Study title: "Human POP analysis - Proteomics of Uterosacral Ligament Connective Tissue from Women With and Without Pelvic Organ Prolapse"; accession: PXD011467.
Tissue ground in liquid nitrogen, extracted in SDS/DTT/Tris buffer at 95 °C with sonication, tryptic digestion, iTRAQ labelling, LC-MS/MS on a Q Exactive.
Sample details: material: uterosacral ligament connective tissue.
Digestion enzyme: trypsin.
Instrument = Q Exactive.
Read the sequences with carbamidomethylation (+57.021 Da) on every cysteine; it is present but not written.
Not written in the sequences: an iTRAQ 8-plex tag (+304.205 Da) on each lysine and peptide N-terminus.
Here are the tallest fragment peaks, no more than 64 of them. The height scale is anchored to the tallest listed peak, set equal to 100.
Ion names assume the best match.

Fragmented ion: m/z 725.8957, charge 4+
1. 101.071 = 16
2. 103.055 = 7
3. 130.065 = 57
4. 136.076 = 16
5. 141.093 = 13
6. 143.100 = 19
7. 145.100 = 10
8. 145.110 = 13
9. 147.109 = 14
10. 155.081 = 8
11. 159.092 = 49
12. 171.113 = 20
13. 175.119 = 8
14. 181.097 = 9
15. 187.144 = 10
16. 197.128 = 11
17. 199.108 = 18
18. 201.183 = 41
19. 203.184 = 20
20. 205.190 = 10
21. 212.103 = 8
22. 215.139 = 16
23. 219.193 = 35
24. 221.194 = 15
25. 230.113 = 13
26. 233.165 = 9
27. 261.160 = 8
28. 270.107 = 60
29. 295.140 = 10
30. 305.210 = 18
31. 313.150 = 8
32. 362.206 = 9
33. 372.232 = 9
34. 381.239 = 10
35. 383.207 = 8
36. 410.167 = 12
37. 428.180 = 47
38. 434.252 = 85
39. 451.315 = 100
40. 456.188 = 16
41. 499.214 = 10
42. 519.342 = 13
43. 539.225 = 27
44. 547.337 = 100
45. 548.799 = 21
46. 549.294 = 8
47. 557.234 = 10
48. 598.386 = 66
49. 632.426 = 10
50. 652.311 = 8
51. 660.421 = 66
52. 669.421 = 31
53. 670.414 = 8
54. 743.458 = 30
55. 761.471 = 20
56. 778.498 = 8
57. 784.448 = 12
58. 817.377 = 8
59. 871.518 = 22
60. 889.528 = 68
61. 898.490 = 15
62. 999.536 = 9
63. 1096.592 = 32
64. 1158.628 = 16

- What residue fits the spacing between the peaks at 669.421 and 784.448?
  A difference of 115.027 is observed; it matches aspartate (D), residue mass 115.027.

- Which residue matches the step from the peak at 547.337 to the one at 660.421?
  gap=113.084; residue=leucine or isoleucine (L/I); residue mass=113.084

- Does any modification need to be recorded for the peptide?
  No, none to report.

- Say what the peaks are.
  - imm. Q, 101.071
- int(PG), 155.081
- imm. W, 159.092
- int(PT-CO), 171.113
- int(PT-H2O), 181.097
- int(LT-CO), 187.144
- int(VP), 197.128
- int(PT), 199.108
- int(TQ-H2O), 212.103
- int(LT), 215.139
- int(TQ), 230.113
- int(LF-CO), 233.165
- int(LF), 261.160
- int(PGD), 270.107
- int(PTN-H2O), 295.140
- intact tag, 305.210
- int(PTN), 313.150
- int(TLF), 362.206
- b1, 434.252
- y1, 451.315
- int(PGDW), 456.188
- int(PTNDA), 499.214
- a2, 519.342
- b2, 547.337
- y7^2, 548.799
- int(PGDWT), 557.234
- y2, 598.386
- a3, 632.426
- b3, 660.421
- y3, 669.421
- b4-H2O, 743.458
- b4, 761.471
- y4, 784.448
- b5-H2O, 871.518
- b5, 889.528
- y5, 898.490
- y6, 999.536
- y7, 1096.592
- b8, 1158.628

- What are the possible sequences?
  #1 ELLTQPGDWTLFVPTNDAFK (prob. 0.99)

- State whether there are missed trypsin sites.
  No missed sites.